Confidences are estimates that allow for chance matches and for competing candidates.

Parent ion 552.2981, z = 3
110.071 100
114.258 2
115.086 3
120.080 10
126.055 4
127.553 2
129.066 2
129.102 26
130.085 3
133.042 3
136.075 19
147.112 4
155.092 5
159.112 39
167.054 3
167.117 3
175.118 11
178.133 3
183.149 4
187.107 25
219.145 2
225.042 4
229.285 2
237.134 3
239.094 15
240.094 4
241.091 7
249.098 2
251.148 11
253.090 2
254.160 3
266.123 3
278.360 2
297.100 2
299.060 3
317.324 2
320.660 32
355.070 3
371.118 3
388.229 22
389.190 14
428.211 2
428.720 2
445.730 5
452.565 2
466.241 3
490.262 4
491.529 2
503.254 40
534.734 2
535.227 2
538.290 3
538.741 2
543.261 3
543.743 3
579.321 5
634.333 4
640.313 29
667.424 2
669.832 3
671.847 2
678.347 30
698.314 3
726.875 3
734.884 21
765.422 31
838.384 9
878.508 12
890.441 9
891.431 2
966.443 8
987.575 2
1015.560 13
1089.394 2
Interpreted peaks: 110.071 is H immonium; 159.112 is a2+; 175.118 is y1+; 187.107 is b2+; 251.148 is int LH; 253.090 is int HD; 254.160 is int PR; 320.660 is y5++; 388.229 is y3+; 389.190 is y6++; 445.730 is y7++; 452.565 is y11+++; 466.241 is int PRPD; 490.262 is y12+++; 503.254 is y4+; 543.261 is y9-NH3++; 579.321 is int PRPDL; 634.333 is b11++; 640.313 is y5+; 669.832 is y11-NH3++; 678.347 is y11++; 734.884 is y12++; 765.422 is b7+; 878.508 is b8+; 987.575 is a9+; 1015.560 is b9+
Interpretation: SVLPRPDLHHDVNR
Certainty: near certain
Other contenders: none in contention
Modified residues: none
Calculated monoisotopic mass: 1653.8699 Da
Share of listed intensity explained: 69%
Backbone bonds with an ion: 8 of 13

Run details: Biological source: Homo sapiens. Conditions of this sample: material: urine; clinical group: healthy; extract: protein fraction (ultrafiltration retentate, digested); fraction: fraction 7-9; method: LC-MS/MS, Q Exactive. For these spectra the fragmentation method was HCD.